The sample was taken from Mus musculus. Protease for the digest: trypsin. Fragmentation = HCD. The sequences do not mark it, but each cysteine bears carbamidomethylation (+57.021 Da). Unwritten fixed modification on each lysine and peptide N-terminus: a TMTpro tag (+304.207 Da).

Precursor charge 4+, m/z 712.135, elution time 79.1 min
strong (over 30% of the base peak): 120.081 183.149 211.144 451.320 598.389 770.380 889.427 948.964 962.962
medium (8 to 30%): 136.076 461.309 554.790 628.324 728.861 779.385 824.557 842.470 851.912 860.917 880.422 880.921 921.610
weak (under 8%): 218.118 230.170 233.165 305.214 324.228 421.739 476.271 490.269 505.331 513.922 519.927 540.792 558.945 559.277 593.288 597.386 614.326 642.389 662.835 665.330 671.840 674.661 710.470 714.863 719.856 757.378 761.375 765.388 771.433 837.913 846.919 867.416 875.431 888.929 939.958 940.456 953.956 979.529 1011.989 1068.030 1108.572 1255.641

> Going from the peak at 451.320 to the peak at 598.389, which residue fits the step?
Spacing 147.069 -> phenylalanine (F), residue mass 147.068.

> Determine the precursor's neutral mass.
2844.511 Da; that is (m/z − 1.00728) times 4.

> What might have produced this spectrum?
SLHEAHEFSNTYGFPIIFK
ID confidence: secure, 99%

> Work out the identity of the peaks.
120.081 imm. F; 136.076 imm. Y; 183.149 internal PI-CO; 211.144 internal PI; 305.214 cleaved tag; 324.228 internal PII; 421.739 b5^2; 451.320 y1; 461.309 y5^2; 490.269 b6^2; 505.331 b2; 519.927 b11^3; 554.790 b7^2; 593.288 b13^3; 598.389 y2; 614.326 y18^4; 628.324 b8^2; 642.389 b3; 662.835 b9-H2O^2; 671.840 b9^2; 674.661 b15^3; 719.856 b10-H2O^2; 728.861 b10^2; 770.380 b11-H2O^2; 771.433 b4; 779.385 b11^2; 824.557 y4; 842.470 b5; 851.912 b12-H2O^2; 860.917 b12^2; 880.422 b13-H2O^2; 880.921 b13-NH3^2; 889.427 b13^2; 921.610 y5; 953.956 b14-H2O^2; 962.962 b14^2; 979.529 b6; 1068.030 b16^2; 1108.572 b7; 1255.641 b8